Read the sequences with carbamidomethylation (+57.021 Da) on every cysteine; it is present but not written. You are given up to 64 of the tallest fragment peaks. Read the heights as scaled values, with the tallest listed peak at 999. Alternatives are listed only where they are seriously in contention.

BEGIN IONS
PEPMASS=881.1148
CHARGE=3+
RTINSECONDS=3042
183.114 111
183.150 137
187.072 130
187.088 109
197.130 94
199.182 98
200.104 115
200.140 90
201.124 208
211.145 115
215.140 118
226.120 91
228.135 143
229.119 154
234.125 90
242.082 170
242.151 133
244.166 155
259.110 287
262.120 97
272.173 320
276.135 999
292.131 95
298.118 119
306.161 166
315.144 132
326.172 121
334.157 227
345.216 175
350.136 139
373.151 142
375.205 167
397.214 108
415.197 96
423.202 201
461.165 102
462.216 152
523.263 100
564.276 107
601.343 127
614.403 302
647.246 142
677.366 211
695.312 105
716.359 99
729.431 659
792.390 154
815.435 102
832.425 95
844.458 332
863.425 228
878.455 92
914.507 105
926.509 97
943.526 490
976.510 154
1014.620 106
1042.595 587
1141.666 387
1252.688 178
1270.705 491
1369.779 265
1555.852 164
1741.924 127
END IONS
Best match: FQFWQYGEWVEVVVDDRLPTK
Match confidence: very high, 99%
Calculated mass: 2640.3013 Da
Mass error: +8.1 ppm
Explained intensity: 61%
Bonds covered: 13 of 20
Observed mass: 2640.323 Da
Peak identities: 345.22 y3, 614.40 y5, 729.43 y6, 844.46 y7, 943.53 y8, 1042.60 y9, 1141.67 y10, 1270.71 y11, 1369.78 y12, 1555.85 y13, 1741.92 y15, 276.14 b2, 423.20 b3, 926.51 y8-NH3, 1252.69 y11-H2O, 259.11 b2-NH3, 183.15 int. LP-CO, 187.07 int. GE, 201.12 int. VE-CO, 211.15 int. LP, 229.12 int. VE, 292.13 int. QY, 306.16 int. FW-CO, 334.16 int. FW, 350.14 int. YGE, 373.15 int. GEW, 462.22 int. QFW

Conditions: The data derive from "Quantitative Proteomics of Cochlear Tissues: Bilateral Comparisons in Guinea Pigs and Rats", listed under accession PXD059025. The study's record names Rattus norvegicus and Cavia porcellus. The protease here was trypsin. Fragmentation: HCD; instrument: Q Exactive.